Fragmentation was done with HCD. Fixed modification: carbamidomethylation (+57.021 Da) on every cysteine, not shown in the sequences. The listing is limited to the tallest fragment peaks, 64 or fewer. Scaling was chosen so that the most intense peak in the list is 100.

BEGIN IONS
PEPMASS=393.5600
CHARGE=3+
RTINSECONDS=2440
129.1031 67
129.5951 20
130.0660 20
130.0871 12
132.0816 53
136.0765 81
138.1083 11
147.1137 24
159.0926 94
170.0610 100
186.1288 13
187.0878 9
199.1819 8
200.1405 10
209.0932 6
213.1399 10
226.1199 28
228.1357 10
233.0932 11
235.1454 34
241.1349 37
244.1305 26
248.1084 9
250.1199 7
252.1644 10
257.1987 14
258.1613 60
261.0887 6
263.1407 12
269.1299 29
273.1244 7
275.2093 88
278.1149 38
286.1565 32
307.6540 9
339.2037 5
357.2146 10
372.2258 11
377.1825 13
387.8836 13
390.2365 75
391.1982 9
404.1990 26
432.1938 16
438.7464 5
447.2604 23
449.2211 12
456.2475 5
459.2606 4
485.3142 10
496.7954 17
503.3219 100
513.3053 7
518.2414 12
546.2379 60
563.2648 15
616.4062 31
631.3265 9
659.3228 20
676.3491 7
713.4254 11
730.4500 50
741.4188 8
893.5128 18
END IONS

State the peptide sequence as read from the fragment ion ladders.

The precursor, m/z 393.5600 with charge state 3+, has neutral mass 1177.658 Da.

y ions: C-terminus first, starting mass water plus a proton (19.018):
y1 147.1137: +128.0959 = K
y2 275.2093: +128.0956 = K
y3 390.2365: +115.0272 = D
y4 503.3219: +113.0854 = L/I
y5 616.4062: +113.0843 = L/I
y6 730.4500: +114.0438 = N
y7 893.5128: +163.0628 = Y
Last y ion to whole peptide (MH+): 285.15 = a gap consistent with E + R, or V + W

b ions read from the N-terminal end; the starting point is a proton (1.007):
b2 286.1565: +285.1492 = a gap consistent with E + R, or V + W
b3 449.2211: +163.0646 = Y
b4 563.2648: +114.0437 = N
b5 676.3491: +113.0843 = L/I

Result: <gap 285.1492>YNLLDKK, incomplete where a mass is shown. L is written for L/I.

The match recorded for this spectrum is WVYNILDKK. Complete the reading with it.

285.1492 Da is WV, whose residues add up to 285.148.
Whole peptide: calculated 1177.650 Da, measured 1177.658.

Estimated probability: 0.90
Fragment annotation: 503.32: y4, 159.09: imm W, 275.21: y2, 136.08: imm Y, 390.24: y3, 129.10: y1-H2O, 258.16: a2, 546.24: b4-NH3, 730.45: y6, 278.11: internal YN, 235.15: internal VY-CO, 286.16: b2, 616.41: y5, 244.13: internal DK, 147.11: y1, 447.26: y7++, 659.32: b5-NH3, 129.60: y2-NH3++, 893.51: y7, 496.80: y8++, 563.26: b4, 257.20: y2-H2O, 377.18: internal VYN, 387.88: p-NH3+++, 263.14: internal VY, 130.09: y1-NH3, 449.22: b3, 713.43: y6-NH3, 372.23: y3-H2O, 138.11: y2++, 200.14: internal NI-CO, 357.21: y6-NH3++, 252.16: y4++, 485.31: y4-H2O, 228.14: internal NI, 391.20: internal YNI, 250.12: internal YN-CO, 676.35: b5, 456.25: internal NILD, 438.75: y7-NH3++